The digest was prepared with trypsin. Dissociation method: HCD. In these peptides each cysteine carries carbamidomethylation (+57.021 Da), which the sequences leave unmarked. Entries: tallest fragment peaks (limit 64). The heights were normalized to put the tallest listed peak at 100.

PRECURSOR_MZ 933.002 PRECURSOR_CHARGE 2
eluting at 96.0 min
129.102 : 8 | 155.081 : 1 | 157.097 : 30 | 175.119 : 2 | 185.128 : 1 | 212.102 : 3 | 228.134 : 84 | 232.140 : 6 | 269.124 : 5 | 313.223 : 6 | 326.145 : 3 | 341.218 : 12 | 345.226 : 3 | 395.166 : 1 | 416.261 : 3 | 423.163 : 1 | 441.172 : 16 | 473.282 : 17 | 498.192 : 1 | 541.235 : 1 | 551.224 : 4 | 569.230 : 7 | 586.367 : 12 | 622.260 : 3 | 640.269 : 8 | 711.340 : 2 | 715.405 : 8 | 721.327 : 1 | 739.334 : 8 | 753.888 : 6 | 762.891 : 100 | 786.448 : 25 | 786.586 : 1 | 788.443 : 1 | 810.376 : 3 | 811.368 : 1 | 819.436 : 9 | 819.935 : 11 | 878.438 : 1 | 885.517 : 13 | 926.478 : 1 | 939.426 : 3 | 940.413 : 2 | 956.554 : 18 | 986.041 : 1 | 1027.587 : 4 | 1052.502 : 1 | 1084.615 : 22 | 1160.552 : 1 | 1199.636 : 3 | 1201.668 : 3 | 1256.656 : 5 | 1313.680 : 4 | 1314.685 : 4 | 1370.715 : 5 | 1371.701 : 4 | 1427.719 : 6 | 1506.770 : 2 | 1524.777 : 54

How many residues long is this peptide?
A total of 21 residues.

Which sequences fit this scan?
(carb)-LALPGGGGDGAAVAEIGALGR
Certainty: very strong

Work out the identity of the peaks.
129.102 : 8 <a1> | 155.081 : 1 <int(PG)> | 157.097 : 30 <b1> | 175.119 : 2 <y1> | 185.128 : 1 <int(AL)> | 212.102 : 3 <int(PGG)> | 228.134 : 84 <b2> | 232.140 : 6 <y2> | 269.124 : 5 <int(PGGG)> | 313.223 : 6 <a3> | 326.145 : 3 <int(PGGGG)> | 341.218 : 12 <b3> | 345.226 : 3 <y3> | 395.166 : 1 <unknown> | 416.261 : 3 <y4> | 423.163 : 1 <unknown> | 441.172 : 16 <int(PGGGGD)> | 473.282 : 17 <y5> | 498.192 : 1 <unknown> | 541.235 : 1 <unknown> | 551.224 : 4 <unknown> | 569.230 : 7 <unknown> | 586.367 : 12 <y6> | 622.260 : 3 <unknown> | 640.269 : 8 <unknown> | 711.340 : 2 <unknown> | 715.405 : 8 <y7> | 721.327 : 1 <unknown> | 739.334 : 8 <unknown> | 753.888 : 6 <y18-H2O++> | 762.891 : 100 <y18++> | 786.448 : 25 <y8> | 786.586 : 1 <unknown> | 788.443 : 1 <unknown> | 810.376 : 3 <unknown> | 811.368 : 1 <unknown> | 819.436 : 9 <y19++> | 819.935 : 11 <y19++ iso1> | 878.438 : 1 <unknown> | 885.517 : 13 <y9> | 926.478 : 1 <unknown> | 939.426 : 3 <unknown> | 940.413 : 2 <unknown> | 956.554 : 18 <y10> | 986.041 : 1 <unknown> | 1027.587 : 4 <y11> | 1052.502 : 1 <unknown> | 1084.615 : 22 <y12> | 1160.552 : 1 <unknown> | 1199.636 : 3 <y13> | 1201.668 : 3 <unknown> | 1256.656 : 5 <y14> | 1313.680 : 4 <y15> | 1314.685 : 4 <y15 iso1> | 1370.715 : 5 <y16> | 1371.701 : 4 <unknown> | 1427.719 : 6 <y17> | 1506.770 : 2 <y18-H2O> | 1524.777 : 54 <y18>